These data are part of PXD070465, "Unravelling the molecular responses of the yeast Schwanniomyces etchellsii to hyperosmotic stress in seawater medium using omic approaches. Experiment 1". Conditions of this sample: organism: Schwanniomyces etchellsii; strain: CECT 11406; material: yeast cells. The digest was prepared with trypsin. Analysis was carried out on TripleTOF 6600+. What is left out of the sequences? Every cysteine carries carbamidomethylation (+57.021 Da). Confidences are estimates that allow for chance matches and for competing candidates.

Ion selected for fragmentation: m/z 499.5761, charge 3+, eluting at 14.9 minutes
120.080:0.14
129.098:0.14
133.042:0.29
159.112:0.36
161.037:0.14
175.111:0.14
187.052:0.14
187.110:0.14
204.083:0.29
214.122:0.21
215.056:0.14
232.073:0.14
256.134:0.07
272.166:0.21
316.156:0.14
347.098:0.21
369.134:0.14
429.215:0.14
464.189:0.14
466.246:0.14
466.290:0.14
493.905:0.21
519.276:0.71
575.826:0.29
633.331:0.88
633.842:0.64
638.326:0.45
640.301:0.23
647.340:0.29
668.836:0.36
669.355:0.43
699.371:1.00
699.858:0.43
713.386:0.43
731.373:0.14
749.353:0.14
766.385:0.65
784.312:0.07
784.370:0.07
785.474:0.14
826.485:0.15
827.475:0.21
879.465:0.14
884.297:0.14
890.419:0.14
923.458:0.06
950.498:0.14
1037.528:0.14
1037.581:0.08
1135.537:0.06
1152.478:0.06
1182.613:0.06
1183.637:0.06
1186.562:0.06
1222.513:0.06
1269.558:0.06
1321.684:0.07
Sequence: CADLSALQGDYKR, probability 0.99
Precursor mass error: -1.6 ppm; Bonds covered: 8 of 12; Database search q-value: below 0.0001; Order taken from the database: G9-R13
Fragment ions:
y5: 638.326
y6 +Q: 766.385
y7 +L: 879.465
y8 +A: 950.498
y9 +S: 1037.528
y9^2: 519.276
y11^2 +DL: 633.331
y12^2 +A: 668.836
b2 +CA: 232.073
b3 +D: 347.098
y6-17: 749.353
a1: 133.042
a2: 204.083
precursor-17^3: 493.905